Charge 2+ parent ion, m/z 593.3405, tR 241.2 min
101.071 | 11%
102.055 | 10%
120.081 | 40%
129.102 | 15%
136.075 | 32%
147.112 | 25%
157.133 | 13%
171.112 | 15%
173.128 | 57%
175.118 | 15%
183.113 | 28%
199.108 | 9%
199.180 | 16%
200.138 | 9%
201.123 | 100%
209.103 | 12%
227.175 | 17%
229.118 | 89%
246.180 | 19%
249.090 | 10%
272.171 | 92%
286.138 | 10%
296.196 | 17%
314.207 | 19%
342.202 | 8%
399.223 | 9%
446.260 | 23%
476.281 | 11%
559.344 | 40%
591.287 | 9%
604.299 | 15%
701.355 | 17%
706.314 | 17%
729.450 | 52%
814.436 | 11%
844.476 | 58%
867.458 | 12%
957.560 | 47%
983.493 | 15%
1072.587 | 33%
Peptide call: LDLDGIIAEVK
Match probability: 0.99
Molecular formula: C53H92N12O18; Source protein: Keratin, type II cytoskeletal 7 (KRT7, P08729)
Peaks accounted for:
* 102.055 = immonium E
* 129.102 = y1-H2O
* 147.112 = y1
* 171.112 = int(GI)
* 199.180 = int(II-CO)
* 201.123 = a2
* 227.175 = int(II)
* 229.118 = b2
* 246.180 = y2
* 286.138 = int(LDG)
* 314.207 = a3
* 342.202 = b3
* 399.223 = int(LDGI)
* 446.260 = y4
* 559.344 = y5
* 729.450 = y7
* 844.476 = y8
* 957.560 = y9
* 1072.587 = y10

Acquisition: The sample analysed here came from Homo sapiens. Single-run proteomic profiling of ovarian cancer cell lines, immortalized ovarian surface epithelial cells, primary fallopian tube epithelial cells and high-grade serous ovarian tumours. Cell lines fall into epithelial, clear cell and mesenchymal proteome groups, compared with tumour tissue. Sample conditions: material: primary fallopian tube epithelial cells. Fragmentation technique: HCD.